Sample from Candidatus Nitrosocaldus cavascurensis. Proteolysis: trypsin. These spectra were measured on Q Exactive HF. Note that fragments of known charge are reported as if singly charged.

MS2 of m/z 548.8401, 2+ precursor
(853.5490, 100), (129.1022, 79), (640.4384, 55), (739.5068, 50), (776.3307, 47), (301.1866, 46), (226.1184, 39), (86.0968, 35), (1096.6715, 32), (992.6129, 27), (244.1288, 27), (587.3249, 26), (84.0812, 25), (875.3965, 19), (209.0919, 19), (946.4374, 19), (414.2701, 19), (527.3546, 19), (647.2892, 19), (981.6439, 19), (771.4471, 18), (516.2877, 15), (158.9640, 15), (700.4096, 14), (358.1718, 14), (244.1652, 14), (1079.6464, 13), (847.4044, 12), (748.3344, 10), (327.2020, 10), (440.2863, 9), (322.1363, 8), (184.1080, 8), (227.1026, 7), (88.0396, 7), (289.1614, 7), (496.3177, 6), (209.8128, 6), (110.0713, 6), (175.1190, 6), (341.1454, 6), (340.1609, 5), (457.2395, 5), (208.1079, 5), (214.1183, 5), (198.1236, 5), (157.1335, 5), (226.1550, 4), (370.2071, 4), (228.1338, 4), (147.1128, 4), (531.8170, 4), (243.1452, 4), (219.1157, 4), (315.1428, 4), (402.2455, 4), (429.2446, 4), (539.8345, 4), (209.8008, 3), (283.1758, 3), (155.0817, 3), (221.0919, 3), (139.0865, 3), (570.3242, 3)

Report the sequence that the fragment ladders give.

From precursor m/z 548.8401 and charge 2+, the neutral mass comes to 1095.666 Da.

y ions: C-terminus first, starting mass water plus a proton (19.018):
y1 147.1128: +128.0950 = K
y2 244.1652: +97.0524 = P
y3 301.1866: +57.0214 = G
y4 414.2701: +113.0835 = L/I
y5 527.3546: +113.0845 = L/I
y6 640.4384: +113.0838 = L/I
y7 739.5068: +99.0684 = V
y8 853.5490: +114.0422 = N
y9 981.6439: +128.0949 = K
Remaining mass between the last y ion and MH+: 115.03 = D

In the b series, reading runs from the N-terminus and begins at a proton (1.007):
b2 244.1288: +243.1215 = a mass that would fit D + K, or R + S
b3 358.1718: +114.0430 = N
b4 457.2395: +99.0677 = V
b5 570.3242: +113.0847 = L/I

The peptide in the match is DKNVLLIGPK, at 1095.665 Da by calculation. The ladders do not distinguish L from I.

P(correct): 0.99
Fragment ions: 84.0812: immonium K-NH3, 86.0968: immonium L/I, 88.0396: a1, 129.1022: y1-H2O, 147.1128: y1, 155.0817: int GP, 214.1183: int NV, 226.1184: b2-H2O, 226.1550: y2-H2O, 227.1026: b2-NH3, 243.1452: int KN, 244.1288: b2, 244.1652: y2, 283.1758: y3-H2O, 301.1866: y3, 327.2020: int NVL, 340.1609: b3-H2O, 341.1454: b3-NH3, 358.1718: b3, 414.2701: y4, 429.2446: a4, 440.2863: int NVLL, 457.2395: b4, 527.3546: y5, 539.8345: parent-H2O²⁺, 570.3242: b5, 640.4384: y6, 739.5068: y7, 853.5490: y8, 981.6439: y9, 1096.6715: parent